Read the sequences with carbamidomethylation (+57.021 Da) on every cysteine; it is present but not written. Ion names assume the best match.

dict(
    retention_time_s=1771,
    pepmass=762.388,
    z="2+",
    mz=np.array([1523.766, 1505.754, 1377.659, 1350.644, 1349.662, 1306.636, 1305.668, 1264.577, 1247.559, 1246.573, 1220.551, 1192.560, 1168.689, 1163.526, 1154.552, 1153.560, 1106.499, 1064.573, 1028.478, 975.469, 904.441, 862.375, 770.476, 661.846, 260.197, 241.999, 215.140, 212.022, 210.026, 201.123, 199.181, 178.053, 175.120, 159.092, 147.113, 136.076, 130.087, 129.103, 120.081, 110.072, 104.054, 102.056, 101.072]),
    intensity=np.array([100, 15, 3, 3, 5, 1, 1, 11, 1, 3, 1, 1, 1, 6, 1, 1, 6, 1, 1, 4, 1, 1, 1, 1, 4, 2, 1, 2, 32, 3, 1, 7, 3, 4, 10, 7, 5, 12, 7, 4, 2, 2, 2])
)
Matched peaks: 102.056 E immonium; 104.054 M immonium; 120.081 F immonium; 129.103 y1-H2O; 130.087 y1-NH3; 147.113 y1; 159.092 W immonium; 260.197 y2; 862.375 b7; 975.469 b8; 1106.499 b9; 1163.526 b10; 1246.573 b11-H2O; 1247.559 b11-NH3; 1264.577 b11; 1305.668 y11; 1349.662 a12; 1377.659 b12; 1523.766 prec
Putative IDs: {"FAGWRDELMGTIK": "almost certain"}
Calculated mass: 1522.7602 Da; Share of listed intensity explained: 66%; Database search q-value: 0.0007; Source protein: CsbD family protein (ACA1_062070, L8GWT9); Position in protein: 14-26; Measured neutral mass: 1522.761 Da

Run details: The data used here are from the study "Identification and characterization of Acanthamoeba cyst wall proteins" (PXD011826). Organism(s): Acanthamoeba castellanii str. Neff. Proteomic identification of cyst wall proteins of Acanthamoeba castellanii from purified mature cyst walls. Biological replicates were digested in solution or in gel with trypsin or chymotrypsin and analysed by LC-MS/MS to identify lectin families. Sample conditions: strain: Neff; material: purified mature cyst walls. The enzyme used for digestion was trypsin.